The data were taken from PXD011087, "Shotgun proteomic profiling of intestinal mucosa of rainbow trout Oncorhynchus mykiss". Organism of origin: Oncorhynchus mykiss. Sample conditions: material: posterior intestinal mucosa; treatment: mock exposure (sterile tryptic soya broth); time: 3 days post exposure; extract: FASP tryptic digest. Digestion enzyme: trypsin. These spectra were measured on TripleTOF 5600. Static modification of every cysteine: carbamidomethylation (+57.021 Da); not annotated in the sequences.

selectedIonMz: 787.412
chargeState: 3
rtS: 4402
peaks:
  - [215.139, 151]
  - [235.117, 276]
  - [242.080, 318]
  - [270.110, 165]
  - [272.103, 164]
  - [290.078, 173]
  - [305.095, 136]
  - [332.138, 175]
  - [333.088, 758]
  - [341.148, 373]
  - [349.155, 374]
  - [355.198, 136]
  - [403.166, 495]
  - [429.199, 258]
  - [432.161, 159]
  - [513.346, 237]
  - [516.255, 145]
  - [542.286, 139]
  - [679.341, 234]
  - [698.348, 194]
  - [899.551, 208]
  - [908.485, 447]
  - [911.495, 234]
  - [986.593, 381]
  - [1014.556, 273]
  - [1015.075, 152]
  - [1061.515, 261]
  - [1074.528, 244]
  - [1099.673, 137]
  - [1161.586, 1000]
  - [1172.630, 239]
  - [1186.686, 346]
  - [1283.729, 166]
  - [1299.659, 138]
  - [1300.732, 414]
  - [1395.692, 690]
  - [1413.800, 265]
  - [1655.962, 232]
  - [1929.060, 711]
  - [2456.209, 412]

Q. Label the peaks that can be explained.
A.
305.10: a3
333.09: b3
403.17: int(LCE)
432.16: b4
513.35: y4
899.55: y8
908.49: y16^2
986.59: y9
1014.56: y18^2
1099.67: y10
1186.69: y11
1283.73: y12-NH3
1300.73: y12
1413.80: y13
1655.96: y15
1929.06: y17

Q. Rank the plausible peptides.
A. DGCVLCELINSLSSGNKPIRK
Confidence in the match: good

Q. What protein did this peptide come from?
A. Transgelin (A0A8C7WJY3), residues 97 to 117 (shared; other genes: 4).